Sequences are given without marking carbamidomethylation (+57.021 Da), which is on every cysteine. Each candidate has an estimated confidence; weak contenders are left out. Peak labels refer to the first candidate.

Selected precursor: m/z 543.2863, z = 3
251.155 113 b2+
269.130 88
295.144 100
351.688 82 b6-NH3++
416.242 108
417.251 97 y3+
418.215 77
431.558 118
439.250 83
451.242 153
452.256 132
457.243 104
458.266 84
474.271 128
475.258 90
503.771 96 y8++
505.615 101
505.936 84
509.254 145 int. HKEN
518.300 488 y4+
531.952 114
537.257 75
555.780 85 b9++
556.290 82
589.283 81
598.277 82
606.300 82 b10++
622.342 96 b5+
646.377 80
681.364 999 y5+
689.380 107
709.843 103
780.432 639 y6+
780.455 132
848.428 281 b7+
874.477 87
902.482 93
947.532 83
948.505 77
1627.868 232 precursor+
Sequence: LHKENPEVYTIER, confident, 99%
PTMs: none
Chemical formula: C72H114N20O23
Theoretical neutral mass: 1626.8366 Da
Error: +0.3 ppm
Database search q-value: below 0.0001
Order taken from the database: L1-H2, K3-N5, P6-E7, I11-R13

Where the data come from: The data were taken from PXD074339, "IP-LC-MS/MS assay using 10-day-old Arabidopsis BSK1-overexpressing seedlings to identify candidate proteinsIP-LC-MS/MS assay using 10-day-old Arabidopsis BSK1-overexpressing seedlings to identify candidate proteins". organism=Arabidopsis thaliana. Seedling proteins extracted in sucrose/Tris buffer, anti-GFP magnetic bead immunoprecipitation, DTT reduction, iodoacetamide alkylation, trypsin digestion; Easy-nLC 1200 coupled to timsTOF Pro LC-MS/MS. Conditions of this sample: material: seedlings; time: 10 days; extract: anti-GFP immunoprecipitation. The enzyme used for digestion was trypsin. The peptide ions were fragmented by CID; the mass spectrometer was timsTOF Pro.